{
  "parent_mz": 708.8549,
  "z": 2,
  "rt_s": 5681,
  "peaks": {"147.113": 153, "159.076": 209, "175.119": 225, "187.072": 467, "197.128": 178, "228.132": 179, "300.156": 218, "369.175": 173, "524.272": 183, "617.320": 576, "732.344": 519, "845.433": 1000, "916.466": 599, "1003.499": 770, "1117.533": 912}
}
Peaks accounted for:
mz,ion
175.12,y1
617.32,y5
732.34,y6
845.43,y7
916.47,y8
1003.50,y9
1117.53,y10
187.07,b2
300.16,b3
159.08,a2
228.13,internal LN
Assignment: DALNSALDEELAR
Match probability: 0.99
Not ruled out: none found
Modifications: none | Precursor error: +4.2 ppm | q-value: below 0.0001 | Precursor neutral mass: 1415.695 Da | Order not shown by the fragments: D1-A2, E9-A12

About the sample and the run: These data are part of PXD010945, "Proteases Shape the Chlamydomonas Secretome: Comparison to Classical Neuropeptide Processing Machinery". The biological material was derived from Chlamydomonas reinhardtii. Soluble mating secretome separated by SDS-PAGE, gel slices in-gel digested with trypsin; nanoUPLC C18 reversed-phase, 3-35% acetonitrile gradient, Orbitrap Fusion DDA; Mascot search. Digestion: trypsin. Acquisition was done on Orbitrap Fusion.